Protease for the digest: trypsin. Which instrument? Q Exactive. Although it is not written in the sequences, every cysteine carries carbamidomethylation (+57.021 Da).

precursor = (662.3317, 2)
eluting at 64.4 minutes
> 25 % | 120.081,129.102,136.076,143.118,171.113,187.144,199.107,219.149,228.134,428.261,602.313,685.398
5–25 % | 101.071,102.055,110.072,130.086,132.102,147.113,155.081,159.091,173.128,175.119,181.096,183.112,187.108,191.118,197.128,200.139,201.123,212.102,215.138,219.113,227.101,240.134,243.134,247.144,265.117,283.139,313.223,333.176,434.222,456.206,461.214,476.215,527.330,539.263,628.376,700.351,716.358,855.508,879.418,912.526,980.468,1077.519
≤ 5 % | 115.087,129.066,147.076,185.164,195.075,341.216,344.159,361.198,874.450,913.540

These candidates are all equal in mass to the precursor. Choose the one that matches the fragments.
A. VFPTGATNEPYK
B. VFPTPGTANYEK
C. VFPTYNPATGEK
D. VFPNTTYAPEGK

Best fit: C
b and y ion matches: 6 for A, 6 for B, 10 for C and 6 for D.

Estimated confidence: high
Assigned peaks: 102.055 (Imm-E), 120.081 (Imm-F), 129.102 (y1-H2O), 130.086 (y1-NH3), 136.076 (Imm-Y), 147.113 (y1), 219.149 (a2), 247.144 (b2), 283.139 (NPA internal), 333.176 (y3), 434.222 (y4), 456.206 (PATGE internal), 476.215 (PTYN internal), 539.263 (y10^2), 602.313 (y6), 716.358 (y7), 879.418 (y8), 980.468 (y9), 1077.519 (y10)